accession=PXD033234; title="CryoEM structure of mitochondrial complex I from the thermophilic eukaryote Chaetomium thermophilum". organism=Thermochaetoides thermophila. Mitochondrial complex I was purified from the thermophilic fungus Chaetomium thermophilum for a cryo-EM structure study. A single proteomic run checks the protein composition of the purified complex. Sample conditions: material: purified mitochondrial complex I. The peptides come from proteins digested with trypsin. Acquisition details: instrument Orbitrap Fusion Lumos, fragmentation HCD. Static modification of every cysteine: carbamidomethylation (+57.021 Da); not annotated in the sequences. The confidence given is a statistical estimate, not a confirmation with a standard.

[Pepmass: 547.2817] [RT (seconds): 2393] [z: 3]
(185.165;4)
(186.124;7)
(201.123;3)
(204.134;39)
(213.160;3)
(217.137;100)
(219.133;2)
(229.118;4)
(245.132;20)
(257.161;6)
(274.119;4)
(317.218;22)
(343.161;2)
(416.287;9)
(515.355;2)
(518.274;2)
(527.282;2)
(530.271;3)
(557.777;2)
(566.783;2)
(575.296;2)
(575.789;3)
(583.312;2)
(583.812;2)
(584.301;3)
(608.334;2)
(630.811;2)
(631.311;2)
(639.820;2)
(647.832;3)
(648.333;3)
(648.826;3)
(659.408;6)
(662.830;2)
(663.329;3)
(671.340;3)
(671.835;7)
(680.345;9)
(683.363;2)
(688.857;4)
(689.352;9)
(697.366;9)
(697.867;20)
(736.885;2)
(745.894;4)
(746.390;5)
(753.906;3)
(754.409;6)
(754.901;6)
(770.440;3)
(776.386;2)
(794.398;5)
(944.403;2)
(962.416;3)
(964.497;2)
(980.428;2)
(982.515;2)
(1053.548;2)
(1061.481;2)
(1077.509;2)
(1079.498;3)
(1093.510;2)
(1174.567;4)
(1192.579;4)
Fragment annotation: y2 +GK at 204.13; y3 +I at 317.22; y4 +V at 416.29; y5 +V at 515.36; y7 +GS at 659.41; y10 +GLE[+23.9581] at 982.52; y11 +A at 1053.55; y11^2 at 527.28; y12^2 +N at 584.30; y13^2 +E at 648.83; y15^2 +IV at 754.90; b2 +MI at 245.13; y2-H2O at 186.12; y8-H2O at 794.40; y10-H2O at 964.50; y11-H2O^2 at 518.27; y12-H2O^2 at 575.30; y12-NH3^2 at 575.79; y13-H2O^2 at 639.82; y14-H2O^2 at 689.35; y15-H2O^2 at 745.89; y15-NH3^2 at 746.39; a2 at 217.14; internal IV-CO at 185.17; internal VE-CO at 201.12; internal IV at 213.16; internal VE at 229.12; internal VEN at 343.16
Rank 1: MIVENAGLEGSVVIGK + an aluminium ion in place of three protons (+23.958 Da) (site open)
Conf.: 90%
Protein: Mitochondrial heat shock protein 60-like protein (CTHT_0006080, G0RYB3)
Location: 481-496
Species: Chaetomium thermophilum